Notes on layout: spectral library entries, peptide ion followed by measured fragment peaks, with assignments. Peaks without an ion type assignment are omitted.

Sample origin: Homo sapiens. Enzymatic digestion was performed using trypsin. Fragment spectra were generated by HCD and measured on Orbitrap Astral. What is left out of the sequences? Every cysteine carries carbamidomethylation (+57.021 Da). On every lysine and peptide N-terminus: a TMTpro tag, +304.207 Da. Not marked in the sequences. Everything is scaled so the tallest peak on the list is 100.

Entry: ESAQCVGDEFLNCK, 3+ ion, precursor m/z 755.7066
120.08   98 = F immonium, 305.22   30 = cleaved tag, 432.15   36 = int. CVGD, 451.32   30 = y1,
592.32   56 = b3, 611.35   100 = y2, 708.36   35 = y3-NH3, 720.39   93 = b4,
725.40   63 = y3, 838.47   36 = y4, 880.41   72 = b5, 1280.59   28 = b9
P(correct): 0.99

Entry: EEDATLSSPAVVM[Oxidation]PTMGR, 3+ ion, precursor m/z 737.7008
141.10   24 = int. PA-CO, 169.10   27 = int. PA, 256.13   16 = int. SPA, 268.16   31 = int. PAV,
367.23   14 = int. PAVV, 434.25   20 = b1, 537.77   23 = y10++, 544.25   27 = y5-NH3,
561.28   78 = y5, 563.30   42 = b2, 644.32   39 = y6-CH4SO, 678.33   49 = b3,
743.38   32 = y7-CH4SO, 749.37   100 = b4, 822.41   17 = a5, 832.40   34 = b5-H2O,
850.41   76 = b5, 906.45   20 = y8, 963.50   29 = b6, 1010.54   87 = y10-CH4SO
P(correct): 0.99

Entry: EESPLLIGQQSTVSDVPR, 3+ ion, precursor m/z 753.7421
175.12   12 = y1, 216.10   7 = int. QS, 255.14   19 = y2-NH3, 272.17   44 = y2,
305.21   9 = cleaved tag, 371.24   22 = y3, 573.29   28 = y5, 632.32   17 = b3-H2O,
650.33   47 = b3, 700.39   7 = y13++, 773.42   8 = y7, 832.47   18 = a5,
860.47   100 = b5, 945.55   14 = a6, 973.55   55 = b6, 1116.56   28 = y10,
1173.59   33 = y11, 1286.67   12 = y12
P(correct): 0.99